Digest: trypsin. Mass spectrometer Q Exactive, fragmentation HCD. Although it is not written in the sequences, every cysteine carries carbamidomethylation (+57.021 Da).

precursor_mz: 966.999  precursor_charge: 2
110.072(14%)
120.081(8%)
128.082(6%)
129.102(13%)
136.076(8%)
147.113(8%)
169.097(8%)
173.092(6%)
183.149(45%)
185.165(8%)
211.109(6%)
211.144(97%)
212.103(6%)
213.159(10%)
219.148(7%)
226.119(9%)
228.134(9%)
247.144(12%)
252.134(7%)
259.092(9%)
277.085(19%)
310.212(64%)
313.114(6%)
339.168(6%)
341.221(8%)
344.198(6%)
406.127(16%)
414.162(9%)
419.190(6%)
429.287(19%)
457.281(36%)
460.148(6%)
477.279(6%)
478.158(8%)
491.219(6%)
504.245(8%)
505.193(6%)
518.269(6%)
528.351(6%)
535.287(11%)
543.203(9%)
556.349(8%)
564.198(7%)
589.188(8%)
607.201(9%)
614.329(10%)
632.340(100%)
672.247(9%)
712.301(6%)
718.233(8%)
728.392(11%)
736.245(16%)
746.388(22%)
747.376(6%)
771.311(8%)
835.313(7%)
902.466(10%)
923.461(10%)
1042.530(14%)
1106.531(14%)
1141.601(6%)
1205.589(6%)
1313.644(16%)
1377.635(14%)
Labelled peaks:
147.113 → y1 +K
535.287 → y5
632.340 → y6 +P
746.388 → y7 +N
902.466 → y9 +GV
1106.531 → y11 +GM(ox)
1205.589 → y12 +V
1377.635 → y14 +GD
211.144 → b2 +PL
310.212 → b3 +V
457.281 → b4 +F
556.349 → b5 +V
728.392 → b7 +GD
129.102 → y1-H2O
1042.530 → y11-CH4SO
1141.601 → y12-CH4SO
1313.644 → y14-CH4SO
183.149 → a2
429.287 → a4
528.351 → a5
169.097 → PA internal
185.165 → LV-CO internal
212.103 → NP internal
213.159 → LV internal
219.148 → VF-CO internal
226.119 → PAG internal
247.144 → VF internal
419.190 → FVGD internal
120.081 → imm F
136.076 → imm Y
Hits:
- PLVFVGDVGM(ox)GVNPPAGYK 99%
Mods: oxidation on M10
Calculated mass: 1931.9815 Da
Order not fixed by the main ion series: P1-L2, G6-D7, G9-M10, G11-V12, P15-Y18